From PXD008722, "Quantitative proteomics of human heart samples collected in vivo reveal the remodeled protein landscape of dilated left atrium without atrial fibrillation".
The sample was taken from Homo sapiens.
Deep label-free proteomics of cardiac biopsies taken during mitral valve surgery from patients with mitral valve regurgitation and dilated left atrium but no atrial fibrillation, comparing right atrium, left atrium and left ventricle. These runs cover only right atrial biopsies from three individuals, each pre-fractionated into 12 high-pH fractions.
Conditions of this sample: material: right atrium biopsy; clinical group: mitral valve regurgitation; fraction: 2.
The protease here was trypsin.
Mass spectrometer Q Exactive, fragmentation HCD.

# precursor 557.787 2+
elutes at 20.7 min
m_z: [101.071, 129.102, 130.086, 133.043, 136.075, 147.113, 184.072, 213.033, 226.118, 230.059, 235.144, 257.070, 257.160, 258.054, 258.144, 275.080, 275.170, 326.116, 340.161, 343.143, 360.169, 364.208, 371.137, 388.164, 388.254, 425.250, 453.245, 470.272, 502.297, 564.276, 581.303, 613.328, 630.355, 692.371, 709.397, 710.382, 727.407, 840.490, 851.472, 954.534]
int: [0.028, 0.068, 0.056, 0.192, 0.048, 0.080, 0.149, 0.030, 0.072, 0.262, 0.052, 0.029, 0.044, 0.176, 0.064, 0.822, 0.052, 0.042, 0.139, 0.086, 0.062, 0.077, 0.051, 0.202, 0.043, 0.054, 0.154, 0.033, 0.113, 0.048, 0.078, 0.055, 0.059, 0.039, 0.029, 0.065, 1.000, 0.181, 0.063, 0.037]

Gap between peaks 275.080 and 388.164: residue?
The peaks are 113.084 apart, matching leucine or isoleucine (L/I) with residue mass 113.084.

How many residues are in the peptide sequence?
It has 9 residues.

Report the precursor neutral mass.
Using (m/z − 1.00728) × 2, the mass is 1113.559 Da.

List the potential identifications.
{"C(cam)NLPQNLQK": "secure"}

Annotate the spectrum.
147.11 y1
275.17 y2
388.25 y3
502.30 y4
630.36 y5
727.41 y6
364.21 y6^2+
840.49 y7
954.53 y8
275.08 b2
388.16 b3
129.10 y1-H2O
130.09 y1-NH3
257.16 y2-H2O
258.14 y2-NH3
613.33 y5-NH3
710.38 y6-NH3
257.07 b2-H2O
258.05 b2-NH3
371.14 b3-NH3
133.04 a1
360.17 a3
226.12 int PQ
340.16 int PQN
453.25 int NLPQ
581.30 int PQNLQ
101.07 imm. Q

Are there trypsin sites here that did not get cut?
There are none.

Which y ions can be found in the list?
y1, y2, y3, y4, y5, y6, y7 and y8.

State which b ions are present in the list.
b2 and b3.